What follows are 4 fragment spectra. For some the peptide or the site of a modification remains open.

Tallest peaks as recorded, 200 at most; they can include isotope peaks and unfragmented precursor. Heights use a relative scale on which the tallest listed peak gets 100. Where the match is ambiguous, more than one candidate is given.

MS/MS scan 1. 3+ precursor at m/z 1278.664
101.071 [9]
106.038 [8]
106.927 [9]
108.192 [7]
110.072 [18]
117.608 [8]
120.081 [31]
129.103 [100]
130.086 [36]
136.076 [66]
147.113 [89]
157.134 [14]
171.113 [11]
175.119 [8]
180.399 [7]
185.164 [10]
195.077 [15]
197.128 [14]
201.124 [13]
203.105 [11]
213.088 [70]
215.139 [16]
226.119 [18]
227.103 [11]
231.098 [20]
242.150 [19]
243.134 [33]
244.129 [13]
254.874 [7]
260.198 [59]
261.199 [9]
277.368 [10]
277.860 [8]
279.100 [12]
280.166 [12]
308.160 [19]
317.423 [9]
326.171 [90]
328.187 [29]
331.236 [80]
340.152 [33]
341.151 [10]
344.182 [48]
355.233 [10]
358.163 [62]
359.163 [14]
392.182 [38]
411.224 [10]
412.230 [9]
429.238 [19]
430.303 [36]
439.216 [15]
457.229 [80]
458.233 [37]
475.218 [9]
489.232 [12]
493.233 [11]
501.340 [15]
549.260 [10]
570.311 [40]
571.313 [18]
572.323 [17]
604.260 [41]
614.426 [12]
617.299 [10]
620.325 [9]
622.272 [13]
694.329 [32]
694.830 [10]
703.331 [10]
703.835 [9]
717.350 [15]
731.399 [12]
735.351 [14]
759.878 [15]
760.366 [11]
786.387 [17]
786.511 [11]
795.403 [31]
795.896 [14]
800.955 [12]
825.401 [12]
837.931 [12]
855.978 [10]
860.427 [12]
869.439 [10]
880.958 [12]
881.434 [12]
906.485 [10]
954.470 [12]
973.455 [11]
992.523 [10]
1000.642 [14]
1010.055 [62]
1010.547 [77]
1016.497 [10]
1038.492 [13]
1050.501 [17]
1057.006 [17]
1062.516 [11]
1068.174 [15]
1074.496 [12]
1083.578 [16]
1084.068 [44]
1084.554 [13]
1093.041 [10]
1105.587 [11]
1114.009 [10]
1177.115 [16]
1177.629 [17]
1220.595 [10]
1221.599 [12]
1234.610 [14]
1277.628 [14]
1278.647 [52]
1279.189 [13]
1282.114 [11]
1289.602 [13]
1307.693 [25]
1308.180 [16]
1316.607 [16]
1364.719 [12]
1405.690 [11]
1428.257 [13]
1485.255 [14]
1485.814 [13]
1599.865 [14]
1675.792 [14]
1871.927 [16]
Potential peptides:
- ETLYDLEDKINFSVFPGHQGGPHNHTITALAVALK picked at isotope +1 (60%)
- ETLYDLEDKIN[Deamidated]FSVFPGHQGGPHNHTITALAVALK (25%)
- ETLYDLEDKINFSVFPGHQGGPHN[Deamidated]HTITALAVALK (5%)
The extra dalton could be deamidation or an isotope peak.
Protein's organism: Neurospora crassa
Peak labels, assuming the first: 101.071 Q immonium | 110.072 H immonium | 120.081 F immonium | 129.103 y1-H2O | 130.086 y1-NH3 | 136.076 Y immonium | 147.113 y1 | 171.113 int(AV) | 197.128 int(TL-H2O) | 203.105 a2 | 213.088 b2-H2O | 215.139 int(TL) | 231.098 b2 | 242.150 int(AVA) | 243.134 int(LE) | 244.129 int(DK) | 260.198 y2 | 261.199 y2 isotope | 279.100 int(YD) | 326.171 b3-H2O | 331.236 y3 | 340.152 int(DLE-H2O) | 344.182 b3 | 355.233 int(ALAV) | 358.163 int(DLE) | 359.163 int(DLE) isotope | 392.182 int(LYD) | 430.303 y4 | 489.232 b4-H2O | 493.233 int(TLYD) | 501.340 y5 | 604.260 b5-H2O | 614.426 y6 | 622.272 b5 | 717.350 b6-H2O | 735.351 b6 | 786.511 y8 | 825.401 b14-H2O++ | 855.978 y17-NH3++ | 1000.642 y10 | 1010.055 y20++ | 1083.578 y21++ | 1220.595 b10 | 1221.599 b10 isotope

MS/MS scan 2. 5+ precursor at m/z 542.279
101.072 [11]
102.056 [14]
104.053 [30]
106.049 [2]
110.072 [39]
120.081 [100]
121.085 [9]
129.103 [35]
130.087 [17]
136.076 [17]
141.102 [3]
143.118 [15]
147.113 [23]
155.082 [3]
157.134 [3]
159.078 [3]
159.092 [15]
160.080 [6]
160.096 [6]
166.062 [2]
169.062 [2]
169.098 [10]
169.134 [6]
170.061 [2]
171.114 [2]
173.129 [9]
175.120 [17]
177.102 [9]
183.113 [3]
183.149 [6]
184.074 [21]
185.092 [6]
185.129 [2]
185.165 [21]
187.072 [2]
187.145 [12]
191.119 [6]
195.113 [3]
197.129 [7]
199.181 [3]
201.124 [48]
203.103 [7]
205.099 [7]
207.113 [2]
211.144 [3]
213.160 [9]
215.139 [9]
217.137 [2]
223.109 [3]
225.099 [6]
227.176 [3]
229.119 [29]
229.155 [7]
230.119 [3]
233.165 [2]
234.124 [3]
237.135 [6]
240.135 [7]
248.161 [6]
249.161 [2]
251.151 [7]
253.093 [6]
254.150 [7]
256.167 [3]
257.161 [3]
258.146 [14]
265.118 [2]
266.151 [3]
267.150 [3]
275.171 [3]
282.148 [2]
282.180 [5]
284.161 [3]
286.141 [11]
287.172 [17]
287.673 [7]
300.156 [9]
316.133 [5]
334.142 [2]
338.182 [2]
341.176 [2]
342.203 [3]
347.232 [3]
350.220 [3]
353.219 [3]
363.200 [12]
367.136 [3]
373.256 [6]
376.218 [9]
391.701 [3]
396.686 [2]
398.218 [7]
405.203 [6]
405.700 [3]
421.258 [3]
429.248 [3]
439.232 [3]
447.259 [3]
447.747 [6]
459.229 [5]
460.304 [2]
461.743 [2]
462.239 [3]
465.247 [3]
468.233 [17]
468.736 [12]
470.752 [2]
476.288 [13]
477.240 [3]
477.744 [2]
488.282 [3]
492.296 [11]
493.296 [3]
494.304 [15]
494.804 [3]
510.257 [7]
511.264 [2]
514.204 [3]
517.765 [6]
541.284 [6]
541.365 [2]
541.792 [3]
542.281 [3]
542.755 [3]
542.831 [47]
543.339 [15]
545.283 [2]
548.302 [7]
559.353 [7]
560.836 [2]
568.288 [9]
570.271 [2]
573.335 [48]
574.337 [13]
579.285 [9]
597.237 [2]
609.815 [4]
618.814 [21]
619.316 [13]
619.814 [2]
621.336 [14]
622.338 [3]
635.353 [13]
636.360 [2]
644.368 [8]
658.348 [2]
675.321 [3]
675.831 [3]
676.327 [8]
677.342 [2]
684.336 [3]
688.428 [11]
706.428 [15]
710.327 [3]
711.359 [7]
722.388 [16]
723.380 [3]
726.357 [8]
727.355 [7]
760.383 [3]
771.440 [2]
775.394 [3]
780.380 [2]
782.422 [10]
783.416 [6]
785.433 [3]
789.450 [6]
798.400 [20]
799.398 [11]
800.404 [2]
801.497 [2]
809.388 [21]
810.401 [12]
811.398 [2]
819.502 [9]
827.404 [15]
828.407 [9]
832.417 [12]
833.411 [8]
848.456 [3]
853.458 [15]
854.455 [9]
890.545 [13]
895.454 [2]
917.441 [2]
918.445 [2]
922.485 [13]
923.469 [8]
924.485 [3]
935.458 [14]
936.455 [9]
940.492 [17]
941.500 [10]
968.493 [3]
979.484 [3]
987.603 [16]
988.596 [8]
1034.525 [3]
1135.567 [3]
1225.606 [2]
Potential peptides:
- VIHDNFTIVEGLMTTVHSYTATQK picked at isotope +2 (99%)
PTMs: none | Calculated mass: 2704.3531 Da | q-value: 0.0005 | Protein's organism: Neurospora crassa
Peak labels: 101.072 Q immonium | 102.056 E immonium | 104.053 M immonium | 110.072 H immonium | 120.081 F immonium | 121.085 F immonium isotope | 129.103 y1-H2O | 130.087 y1-NH3 | 136.076 Y immonium | 143.118 int(GL-CO) | 147.113 y1 | 159.078 int(EG-CO) | 169.062 int(EG-H2O) | 171.114 int(GL) | 173.129 int(TV-CO) | 183.113 int(TV-H2O) | 185.092 int(TT-H2O) | 185.165 a2 | 187.072 int(EG) | 187.145 int(TI-CO) | 197.129 int(TI-H2O) | 201.124 int(TV) | 203.103 int(TT) | 213.160 b2 | 215.139 int(TI) | 225.099 int(HS) | 229.119 int(VE) | 237.135 int(VH) | 251.151 int(IH) | 253.093 int(HD) | 257.161 y2-H2O | 258.146 y2-NH3 | 265.118 int(YT) | 275.171 y2 | 286.141 int(VEG) | 300.156 int(EGL) | 316.133 int(MTT-H2O) | 334.142 int(MTT) | 338.182 int(TVH) | 342.203 int(IVE) | 350.220 b3 | 367.136 int(HDN) | 376.218 y3 | 405.203 b7-H2O++ | 429.248 y4-H2O | 439.232 int(TTVH) | 447.259 y4 | 459.229 y8-H2O++ | 461.743 b8-H2O++ | 462.239 b8-NH3++ | 465.247 b4 | 468.233 y8++ | 468.736 y8++ isotope | 470.752 b8++ | 514.204 int(HDNF) | 517.765 y9++ | 548.302 y5 | 568.288 y10++ | 579.285 b5 | 609.815 y11-H2O++ | 618.814 y11++ | 619.316 y11++ isotope | 619.814 y11++ 2nd isotope | 675.321 y12-H2O++ | 684.336 y12++ | 711.359 y6 | 726.357 b6 | 727.355 b6 isotope | 760.383 y14-H2O++ | 780.380 y7-H2O | 798.400 y7 | 799.398 y7 isotope | 800.404 y7 2nd isotope | 809.388 b7-H2O | 827.404 b7 | 828.407 b7 isotope | 917.441 y8-H2O | 918.445 y8-H2O isotope | 922.485 b8-H2O | 923.469 b8-NH3 | 935.458 y8 | 936.455 y8 isotope | 940.492 b8 | 941.500 b8 isotope | 1034.525 y9 | 1135.567 y10

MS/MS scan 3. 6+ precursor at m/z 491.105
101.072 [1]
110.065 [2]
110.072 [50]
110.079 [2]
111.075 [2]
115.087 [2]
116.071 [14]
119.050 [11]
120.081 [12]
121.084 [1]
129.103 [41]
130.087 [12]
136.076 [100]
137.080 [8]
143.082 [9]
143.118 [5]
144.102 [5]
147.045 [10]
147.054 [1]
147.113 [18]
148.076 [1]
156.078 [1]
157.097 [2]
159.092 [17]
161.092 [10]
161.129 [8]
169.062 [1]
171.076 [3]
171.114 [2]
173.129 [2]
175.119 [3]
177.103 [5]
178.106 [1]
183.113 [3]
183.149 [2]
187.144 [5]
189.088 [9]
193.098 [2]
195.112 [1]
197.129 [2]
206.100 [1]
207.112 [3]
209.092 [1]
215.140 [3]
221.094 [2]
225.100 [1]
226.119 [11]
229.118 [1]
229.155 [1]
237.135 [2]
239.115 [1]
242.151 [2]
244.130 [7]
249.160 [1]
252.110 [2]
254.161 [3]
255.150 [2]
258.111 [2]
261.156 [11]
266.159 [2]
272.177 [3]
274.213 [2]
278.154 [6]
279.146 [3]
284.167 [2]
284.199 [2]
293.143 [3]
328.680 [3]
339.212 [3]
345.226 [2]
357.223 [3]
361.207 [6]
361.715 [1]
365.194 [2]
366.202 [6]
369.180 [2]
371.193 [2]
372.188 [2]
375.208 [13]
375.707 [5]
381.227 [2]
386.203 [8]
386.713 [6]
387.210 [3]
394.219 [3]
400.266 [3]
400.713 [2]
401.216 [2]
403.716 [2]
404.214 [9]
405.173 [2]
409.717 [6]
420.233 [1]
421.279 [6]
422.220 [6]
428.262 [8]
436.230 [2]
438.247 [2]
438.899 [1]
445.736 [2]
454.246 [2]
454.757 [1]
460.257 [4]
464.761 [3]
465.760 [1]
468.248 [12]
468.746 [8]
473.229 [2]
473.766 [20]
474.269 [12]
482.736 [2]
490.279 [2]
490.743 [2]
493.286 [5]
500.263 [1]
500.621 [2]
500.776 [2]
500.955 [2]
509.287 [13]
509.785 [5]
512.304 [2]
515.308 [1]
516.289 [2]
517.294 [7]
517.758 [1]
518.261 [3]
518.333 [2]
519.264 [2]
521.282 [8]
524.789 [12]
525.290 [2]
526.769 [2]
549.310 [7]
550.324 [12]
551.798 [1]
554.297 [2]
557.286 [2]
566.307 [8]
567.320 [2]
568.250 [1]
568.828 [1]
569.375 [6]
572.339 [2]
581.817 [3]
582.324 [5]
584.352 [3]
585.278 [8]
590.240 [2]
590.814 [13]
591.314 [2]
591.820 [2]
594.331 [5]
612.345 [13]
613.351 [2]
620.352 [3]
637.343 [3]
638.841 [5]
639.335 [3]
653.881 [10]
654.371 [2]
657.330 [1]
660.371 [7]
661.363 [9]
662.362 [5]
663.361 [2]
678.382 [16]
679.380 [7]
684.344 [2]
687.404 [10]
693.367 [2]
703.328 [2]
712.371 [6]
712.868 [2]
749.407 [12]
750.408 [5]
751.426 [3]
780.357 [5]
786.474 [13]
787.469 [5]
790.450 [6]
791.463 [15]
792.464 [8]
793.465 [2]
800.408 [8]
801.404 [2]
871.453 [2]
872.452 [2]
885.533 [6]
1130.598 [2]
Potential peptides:
- RLSAPSHWLLDKLSGVYAPRPSAGPHK picked at isotope +1 (99%)
PTMs: none | Calculated mass: 2939.5882 Da | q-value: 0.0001 | Protein's organism: Neurospora crassa
Peak labels: 110.072 H immonium | 111.075 H immonium isotope | 129.103 y1-H2O | 130.087 y1-NH3 | 136.076 Y immonium | 137.080 Y immonium isotope | 147.113 y1 | 157.097 int(GV) | 159.092 W immonium | 225.100 int(SH) | 226.119 int(AGP) | 229.118 int(LD) | 244.130 int(DK) | 254.161 b5-H2O++ | 255.150 y5++ | 284.167 y2 | 339.212 b3-H2O | 357.223 b3 | 366.202 b7-H2O++ | 375.208 b7++ | 375.707 b7++ isotope | 381.227 y3 | 394.219 y11+++ | 400.266 a4 | 420.233 y4-H2O | 428.262 b4 | 438.247 y4 | 464.761 y9-H2O++ | 468.248 b8++ | 468.746 b8++ isotope | 473.766 y9++ | 474.269 y9++ isotope | 500.776 y10-NH3++ | 509.287 y5 | 524.789 b9++ | 525.290 b9++ isotope | 566.307 int(PRPSAG) | 581.817 y11-H2O++ | 582.324 y11-H2O++ isotope | 584.352 a6 | 590.814 y11++ | 591.314 y11++ isotope | 591.820 y11++ 2nd isotope | 594.331 b6-H2O | 612.345 b6 | 613.351 b6 isotope | 638.841 b11++ | 693.367 y7 | 712.371 y14++ | 712.868 y14++ isotope | 749.407 b7 | 750.408 b7 isotope

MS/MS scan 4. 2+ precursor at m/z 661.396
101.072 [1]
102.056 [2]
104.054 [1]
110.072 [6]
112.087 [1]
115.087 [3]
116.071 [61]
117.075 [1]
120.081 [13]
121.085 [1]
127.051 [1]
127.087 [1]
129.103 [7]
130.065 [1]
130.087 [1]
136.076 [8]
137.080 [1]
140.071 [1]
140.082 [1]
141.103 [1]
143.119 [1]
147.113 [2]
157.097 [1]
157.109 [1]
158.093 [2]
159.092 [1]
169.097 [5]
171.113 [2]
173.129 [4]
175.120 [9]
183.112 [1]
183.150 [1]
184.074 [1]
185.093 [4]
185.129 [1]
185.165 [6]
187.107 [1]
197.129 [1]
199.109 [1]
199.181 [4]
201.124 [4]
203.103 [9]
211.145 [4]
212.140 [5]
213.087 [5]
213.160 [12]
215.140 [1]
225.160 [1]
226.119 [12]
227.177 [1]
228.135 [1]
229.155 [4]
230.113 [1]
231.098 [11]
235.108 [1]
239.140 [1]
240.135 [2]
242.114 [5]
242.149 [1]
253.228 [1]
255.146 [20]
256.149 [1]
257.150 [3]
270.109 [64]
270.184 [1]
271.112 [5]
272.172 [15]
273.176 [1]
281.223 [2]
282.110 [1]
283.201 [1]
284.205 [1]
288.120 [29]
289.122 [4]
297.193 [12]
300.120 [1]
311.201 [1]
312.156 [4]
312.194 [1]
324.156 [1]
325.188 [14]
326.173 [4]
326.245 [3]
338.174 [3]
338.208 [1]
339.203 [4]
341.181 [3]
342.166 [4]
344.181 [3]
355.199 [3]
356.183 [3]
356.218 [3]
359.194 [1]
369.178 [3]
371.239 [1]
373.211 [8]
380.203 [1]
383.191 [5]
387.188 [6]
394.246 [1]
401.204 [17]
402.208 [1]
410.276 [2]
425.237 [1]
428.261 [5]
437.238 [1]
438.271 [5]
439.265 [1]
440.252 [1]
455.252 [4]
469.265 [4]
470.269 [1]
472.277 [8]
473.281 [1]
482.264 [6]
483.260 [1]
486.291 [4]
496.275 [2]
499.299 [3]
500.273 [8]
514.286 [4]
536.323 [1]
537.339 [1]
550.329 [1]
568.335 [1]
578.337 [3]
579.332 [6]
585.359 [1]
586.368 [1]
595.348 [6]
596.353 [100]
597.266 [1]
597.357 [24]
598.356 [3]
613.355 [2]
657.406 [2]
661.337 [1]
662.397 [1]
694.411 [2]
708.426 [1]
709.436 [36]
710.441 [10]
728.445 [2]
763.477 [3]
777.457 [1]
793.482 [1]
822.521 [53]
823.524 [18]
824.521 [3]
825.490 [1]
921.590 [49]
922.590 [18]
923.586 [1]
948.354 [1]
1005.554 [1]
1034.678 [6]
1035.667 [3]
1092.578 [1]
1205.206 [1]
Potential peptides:
- GSE[Methyl]IVLIPAGVPR (90%)
PTMs: methylation on E3 | Calculated mass: 1320.7765 Da | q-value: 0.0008 | Protein's organism: Neurospora crassa
Peak labels: 112.087 R-NH3 immonium | 127.051 b2-H2O | 129.103 int(GV-CO) | 141.103 int(PA-CO) | 157.097 int(GV) | 157.109 y1-H2O | 158.093 y1-NH3 | 169.097 int(PA) | 175.120 y1 | 183.150 int(IP-CO) | 185.165 int(IV-CO) | 197.129 int(VP) | 199.181 int(LI-CO) | 203.103 int(SE[Methyl]-CO) | 211.145 int(IP) | 213.087 int(SE[Methyl]-H2O) | 213.160 int(IV) | 226.119 int(PAG) | 227.177 int(LI) | 228.135 int(AGV) | 229.155 int(E[Methyl]I-CO) | 231.098 int(SE[Methyl]) | 239.140 int(E[Methyl]I-H2O) | 255.146 y2-NH3 | 256.149 y2-NH3 isotope | 257.150 int(E[Methyl]I) | 270.109 b3-H2O | 271.112 b3-H2O isotope | 272.172 y2 | 273.176 y2 isotope | 288.120 b3 | 289.122 b3 isotope | 325.188 int(PAGV) | 326.173 int(SE[Methyl]I-H2O) | 326.245 int(IVL) | 338.208 int(E[Methyl]IV-H2O) | 339.203 int(IPAG) | 344.181 int(SE[Methyl]I) | 356.218 int(E[Methyl]IV) | 371.239 y3 | 373.211 a4 | 383.191 b4-H2O | 401.204 b4 | 402.208 b4 isotope | 428.261 y4 | 472.277 a5 | 473.281 a5 isotope | 482.264 b5-H2O | 499.299 y5 | 500.273 b5 | 579.332 y6-NH3 | 585.359 a6 | 595.348 b6-H2O | 596.353 y6 | 597.357 y6 isotope | 598.356 y6 2nd isotope | 613.355 b6 | 708.426 b7-H2O | 709.436 y7 | 710.441 y7 isotope | 822.521 y8 | 823.524 y8 isotope | 824.521 y8 2nd isotope | 921.590 y9 | 922.590 y9 isotope | 923.586 y9 2nd isotope | 1034.678 y10

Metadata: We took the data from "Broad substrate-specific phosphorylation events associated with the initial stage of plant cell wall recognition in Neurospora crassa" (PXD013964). The sample material stems from Neurospora crassa. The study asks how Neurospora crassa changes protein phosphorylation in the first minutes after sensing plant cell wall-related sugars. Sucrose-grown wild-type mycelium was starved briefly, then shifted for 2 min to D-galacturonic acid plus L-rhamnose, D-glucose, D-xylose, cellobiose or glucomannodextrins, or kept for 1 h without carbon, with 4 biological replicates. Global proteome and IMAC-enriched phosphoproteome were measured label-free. The sample: strain: FGSC 2489; genotype: wild type; medium: Vogel's salts, pre-grown on 2% sucrose; treatment: cellobiose; dose: 0.5%; time: 2 minute. Digestion: trypsin. Spectra from Q Exactive.